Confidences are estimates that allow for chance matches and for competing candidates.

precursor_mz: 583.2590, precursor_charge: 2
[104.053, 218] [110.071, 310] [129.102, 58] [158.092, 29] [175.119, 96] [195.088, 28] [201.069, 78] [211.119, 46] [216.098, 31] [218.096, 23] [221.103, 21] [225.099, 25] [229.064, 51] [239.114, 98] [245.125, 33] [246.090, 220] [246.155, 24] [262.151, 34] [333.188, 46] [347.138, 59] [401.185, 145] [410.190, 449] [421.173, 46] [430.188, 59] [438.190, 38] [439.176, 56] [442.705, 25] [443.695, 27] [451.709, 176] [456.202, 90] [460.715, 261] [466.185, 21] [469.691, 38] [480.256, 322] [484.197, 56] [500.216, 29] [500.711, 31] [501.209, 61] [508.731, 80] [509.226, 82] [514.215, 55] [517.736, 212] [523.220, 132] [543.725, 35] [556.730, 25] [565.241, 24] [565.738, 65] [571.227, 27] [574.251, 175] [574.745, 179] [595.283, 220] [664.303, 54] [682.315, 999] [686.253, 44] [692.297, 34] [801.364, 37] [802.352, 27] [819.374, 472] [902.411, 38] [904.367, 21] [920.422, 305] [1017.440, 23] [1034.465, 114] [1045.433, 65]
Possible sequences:
- MNTHSDFASR | firm
Modified residues: none
Elemental formula: C47H72N16O17S
Monoisotopic mass: 1164.4982 Da
Mass error: +4.5 ppm
Intensity explained: 86%
Bond coverage: 9 of 9
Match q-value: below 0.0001
Measured neutral mass: 1164.503 Da
Order not shown by the fragments: none
Peak assignments:
[104.053, 218](immonium M) [110.071, 310](immonium H) [129.102, 58](?) [158.092, 29](y1-17) [175.119, 96](y1) [195.088, 28](?) [201.069, 78](?) [211.119, 46](int. TH-28) [216.098, 31](int. NT) [218.096, 23](a2) [221.103, 21](int. TH-18) [225.099, 25](int. HS) [229.064, 51](b2-17) [239.114, 98](int. TH) [245.125, 33](y2-17) [246.090, 220](b2) [246.155, 24](?) [262.151, 34](y2) [333.188, 46](y3) [347.138, 59](b3) [401.185, 145](y7-18^2) [410.190, 449](y7^2) [421.173, 46](int. SDFA) [430.188, 59](?) [438.190, 38](?) [439.176, 56](?) [442.705, 25](?) [443.695, 27](?) [451.709, 176](y8-18^2) [456.202, 90](a4) [460.715, 261](y8^2) [466.185, 21](b4-18) [469.691, 38](?) [480.256, 322](y4) [484.197, 56](b4) [500.216, 29](?) [500.711, 31](?) [501.209, 61](?) [508.731, 80](y9-18^2) [509.226, 82](y9-17^2) [514.215, 55](?) [517.736, 212](y9^2) [523.220, 132](?) [543.725, 35](?) [556.730, 25](?) [565.241, 24](?) [565.738, 65](?) [571.227, 27](b5) [574.251, 175](parent-18^2) [574.745, 179](parent-17^2) [595.283, 220](y5) [664.303, 54](y6-18) [682.315, 999](y6) [686.253, 44](b6) [692.297, 34](?) [801.364, 37](y7-18) [802.352, 27](y7-17) [819.374, 472](y7) [902.411, 38](y8-18) [904.367, 21](b8) [920.422, 305](y8) [1017.440, 23](y9-17) [1034.465, 114](y9) [1045.433, 65](?)

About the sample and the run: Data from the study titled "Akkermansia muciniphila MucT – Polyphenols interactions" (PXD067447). The origin of the sample is Akkermansia muciniphila ATCC BAA-835. Experimental condition: strain: MucT (ATCC BAA-835); material: cells; medium: basal medium; treatment: vehicle control; time: 21 h. Digestion protease: trypsin. Fragmentation: HCD; instrument: Orbitrap Exploris 480.